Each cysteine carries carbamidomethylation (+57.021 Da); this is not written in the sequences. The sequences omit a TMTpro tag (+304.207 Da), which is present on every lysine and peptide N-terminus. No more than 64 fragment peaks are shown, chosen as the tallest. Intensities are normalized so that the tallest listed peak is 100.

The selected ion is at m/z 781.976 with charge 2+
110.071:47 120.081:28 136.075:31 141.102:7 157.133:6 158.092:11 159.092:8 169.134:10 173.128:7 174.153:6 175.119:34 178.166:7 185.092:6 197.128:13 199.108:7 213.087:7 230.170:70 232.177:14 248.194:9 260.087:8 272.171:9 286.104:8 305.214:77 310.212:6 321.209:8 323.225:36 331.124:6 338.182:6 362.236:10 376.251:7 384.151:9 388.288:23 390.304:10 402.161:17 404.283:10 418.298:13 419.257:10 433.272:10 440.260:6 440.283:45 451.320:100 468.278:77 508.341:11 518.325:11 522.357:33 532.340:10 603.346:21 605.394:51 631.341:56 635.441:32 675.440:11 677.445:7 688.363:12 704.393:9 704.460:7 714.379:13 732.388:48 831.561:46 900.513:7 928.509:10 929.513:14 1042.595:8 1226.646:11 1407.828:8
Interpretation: YYTPVLAK - 99%
PTMs: only the fixed ones; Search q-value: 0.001; Protein: Signal transducer and activator of transcription 5A (Stat5a, P42230); Location: 682-689; Neutral mass: 1561.937 Da; Residues whose order the peaks leave open: P4-V5
Peak identities:
y1: 451.32
b1: 468.28
cleaved tag: 305.21
b2: 631.34
b3: 732.39
y5: 831.56
a1: 440.28
y2: 522.36
y3: 635.44
immonium Y: 136.08
a2: 603.35
internal PV: 197.13
b3-18: 714.38
b5: 928.51
internal PV-28: 169.13
a3: 704.39
internal TP: 199.11
a5: 900.51
internal PVL: 310.21

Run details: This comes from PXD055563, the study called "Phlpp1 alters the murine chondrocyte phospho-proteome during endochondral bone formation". The sample was sourced from Mus musculus. The sample: material: chondrocytes; extract: total protein (unenriched); fraction: 06. Protein cleavage by trypsin. What were the spectra measured on? Orbitrap Fusion Lumos.